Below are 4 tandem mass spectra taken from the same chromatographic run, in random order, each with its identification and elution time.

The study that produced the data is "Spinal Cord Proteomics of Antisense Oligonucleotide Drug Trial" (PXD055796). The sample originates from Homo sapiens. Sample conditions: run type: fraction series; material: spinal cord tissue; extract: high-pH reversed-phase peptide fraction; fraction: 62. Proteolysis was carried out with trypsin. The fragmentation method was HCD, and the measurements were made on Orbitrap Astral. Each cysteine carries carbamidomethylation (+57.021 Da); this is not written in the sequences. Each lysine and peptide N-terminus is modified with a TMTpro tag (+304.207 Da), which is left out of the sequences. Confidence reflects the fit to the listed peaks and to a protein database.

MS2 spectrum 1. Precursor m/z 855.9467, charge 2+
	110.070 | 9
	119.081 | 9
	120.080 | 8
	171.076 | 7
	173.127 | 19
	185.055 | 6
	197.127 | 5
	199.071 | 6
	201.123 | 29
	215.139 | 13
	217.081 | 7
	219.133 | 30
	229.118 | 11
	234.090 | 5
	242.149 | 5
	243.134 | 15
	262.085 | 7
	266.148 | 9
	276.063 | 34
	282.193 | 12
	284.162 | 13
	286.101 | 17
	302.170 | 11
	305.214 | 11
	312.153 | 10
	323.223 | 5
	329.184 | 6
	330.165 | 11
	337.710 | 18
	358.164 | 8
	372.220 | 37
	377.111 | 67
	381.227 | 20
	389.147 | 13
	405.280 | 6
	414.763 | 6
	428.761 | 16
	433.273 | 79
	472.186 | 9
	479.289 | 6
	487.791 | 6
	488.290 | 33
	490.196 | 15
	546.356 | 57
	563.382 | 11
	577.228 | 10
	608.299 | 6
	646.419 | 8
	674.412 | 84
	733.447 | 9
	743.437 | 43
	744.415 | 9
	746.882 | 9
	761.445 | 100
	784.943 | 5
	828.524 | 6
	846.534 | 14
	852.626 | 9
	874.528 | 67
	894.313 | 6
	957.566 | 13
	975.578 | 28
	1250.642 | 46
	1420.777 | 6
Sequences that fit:
  QLQSLTCDLESL - confident
Explained peaks: b4 = 761.45, b3 = 674.41, b1 = 433.27, b5 = 874.53, int TCD = 377.11, b2 = 546.36, b8 = 1250.64, b4-H2O = 743.44, int CD = 276.06, y2 = 219.13, y2-H2O = 201.12, b6 = 975.58, int LE = 243.13, int LTCD = 490.20, a5 = 846.53, b6-H2O = 957.57, int CDL = 389.15, int SLT-H2O = 284.16, int LT = 215.14, int DL = 229.12, int SLT = 302.17, tag ion = 305.21, y3-H2O = 330.17, b4-NH3 = 744.42, a4 = 733.45, a3 = 646.42, int TC = 262.09, int ES = 217.08, int LQS = 329.18, a1 = 405.28, int ES-H2O = 199.07, int LQ = 242.15, int TC-CO = 234.09, int LT-H2O = 197.13
tR = 14.2 min

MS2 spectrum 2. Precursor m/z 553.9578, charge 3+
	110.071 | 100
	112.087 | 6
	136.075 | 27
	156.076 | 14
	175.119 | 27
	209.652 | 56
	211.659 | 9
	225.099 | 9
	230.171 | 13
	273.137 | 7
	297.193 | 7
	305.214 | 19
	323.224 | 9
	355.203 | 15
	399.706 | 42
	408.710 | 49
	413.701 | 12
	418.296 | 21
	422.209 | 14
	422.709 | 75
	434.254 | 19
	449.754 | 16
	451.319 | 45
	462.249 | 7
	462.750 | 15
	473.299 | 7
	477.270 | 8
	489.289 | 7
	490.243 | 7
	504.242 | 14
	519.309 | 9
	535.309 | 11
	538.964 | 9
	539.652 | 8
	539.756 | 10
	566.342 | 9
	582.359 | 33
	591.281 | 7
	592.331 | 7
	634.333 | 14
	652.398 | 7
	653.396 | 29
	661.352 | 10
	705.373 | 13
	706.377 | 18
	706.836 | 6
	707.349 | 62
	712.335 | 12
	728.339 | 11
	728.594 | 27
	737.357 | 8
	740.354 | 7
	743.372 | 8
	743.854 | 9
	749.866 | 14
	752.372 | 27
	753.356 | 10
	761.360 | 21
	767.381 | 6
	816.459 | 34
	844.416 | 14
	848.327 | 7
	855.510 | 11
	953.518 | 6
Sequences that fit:
  ETGN(+0.98)HYAMK - confident
Explained peaks: imm(H) = 110.07, b5 2+ = 422.71, b4 = 707.35, y1 = 451.32, y4 = 816.46, y2 = 582.36, y3 = 653.40, imm(Y) = 136.08, tag ion = 305.21, b1 = 434.25, b5 = 844.42, b6 2+ = 504.24, b5-H2O 2+ = 413.70, b2 = 535.31, b7 2+ = 539.76, y5 2+ = 477.27, b3 = 592.33, y5 = 953.52
tR = 2.0 min

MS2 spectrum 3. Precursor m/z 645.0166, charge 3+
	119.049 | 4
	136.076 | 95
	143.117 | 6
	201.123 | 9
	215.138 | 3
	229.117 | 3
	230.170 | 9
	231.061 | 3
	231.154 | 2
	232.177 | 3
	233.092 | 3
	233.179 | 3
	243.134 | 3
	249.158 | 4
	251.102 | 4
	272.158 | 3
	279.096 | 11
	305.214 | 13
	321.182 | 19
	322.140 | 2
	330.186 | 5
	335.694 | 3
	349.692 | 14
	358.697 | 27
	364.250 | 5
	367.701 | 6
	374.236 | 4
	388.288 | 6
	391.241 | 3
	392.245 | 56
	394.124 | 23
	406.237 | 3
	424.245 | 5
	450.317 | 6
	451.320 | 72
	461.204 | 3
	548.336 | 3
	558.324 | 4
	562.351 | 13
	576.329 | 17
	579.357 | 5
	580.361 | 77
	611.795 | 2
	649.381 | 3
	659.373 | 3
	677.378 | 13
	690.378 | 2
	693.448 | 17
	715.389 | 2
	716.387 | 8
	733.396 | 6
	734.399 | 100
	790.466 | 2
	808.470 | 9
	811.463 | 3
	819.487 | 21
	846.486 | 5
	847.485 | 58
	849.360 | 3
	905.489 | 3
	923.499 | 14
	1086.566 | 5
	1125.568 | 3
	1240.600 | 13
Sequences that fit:
  SPSTGLYDN(+0.98)LEK - confident
Explained peaks: b5 = 734.40, imm(Y) = 136.08, y2 = 580.36, y1 = 451.32, b6 = 847.49, b1 = 392.25, int YDN(+0.98) = 394.12, a6 = 819.49, y3 = 693.45, b3 = 576.33, y5 = 923.50, b9 = 1240.60, tag ion = 305.21, b4 = 677.38, y2-H2O = 562.35, int YD = 279.10, int N(+0.98)L-CO = 201.12, y4 = 808.47, b5-H2O = 716.39, y6 = 1086.57, a1 = 364.25, int YD-CO = 251.10, b3-H2O = 558.32, a3 = 548.34, int DN(+0.98) = 231.06, int LE = 243.13, b4-H2O = 659.37, a4 = 649.38, int N(+0.98)L = 229.12, int LE-CO = 215.14, int TGL = 272.16, y5-H2O = 905.49, b8 = 1125.57, y4-H2O = 790.47
tR = 7.0 min

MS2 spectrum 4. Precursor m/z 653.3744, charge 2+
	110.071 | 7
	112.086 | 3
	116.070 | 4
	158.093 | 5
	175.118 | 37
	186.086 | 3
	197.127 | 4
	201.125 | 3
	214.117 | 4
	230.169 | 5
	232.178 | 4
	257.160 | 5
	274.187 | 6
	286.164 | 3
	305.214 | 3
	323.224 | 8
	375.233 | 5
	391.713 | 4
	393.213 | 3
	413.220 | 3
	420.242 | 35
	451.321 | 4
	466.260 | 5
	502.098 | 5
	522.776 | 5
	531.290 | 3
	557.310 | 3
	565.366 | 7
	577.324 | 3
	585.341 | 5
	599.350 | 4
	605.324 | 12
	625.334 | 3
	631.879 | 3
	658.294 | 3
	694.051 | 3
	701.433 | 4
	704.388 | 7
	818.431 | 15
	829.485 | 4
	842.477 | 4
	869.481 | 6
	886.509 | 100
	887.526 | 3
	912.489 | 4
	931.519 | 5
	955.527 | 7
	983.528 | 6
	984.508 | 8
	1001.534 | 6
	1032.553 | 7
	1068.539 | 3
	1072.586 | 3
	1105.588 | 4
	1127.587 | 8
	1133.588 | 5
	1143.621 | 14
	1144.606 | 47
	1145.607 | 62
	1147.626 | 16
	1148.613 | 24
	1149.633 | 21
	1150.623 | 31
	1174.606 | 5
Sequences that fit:
  N(+0.98)GQVNLTVR - confident
Explained peaks: y8 = 886.51, y1 = 175.12, b1 = 420.24, b5 = 818.43, b3 = 605.32, b4 = 704.39, b7 = 1032.55, y8-NH3 = 869.48, y2 = 274.19, b6 = 931.52, y2-NH3 = 257.16, y3 = 375.23, y5-NH3 = 585.34, y1-NH3 = 158.09, y6 = 701.43, y7 = 829.49, a3 = 577.32, tag ion = 305.21, imm(R-NH3) = 112.09
tR = 3.2 min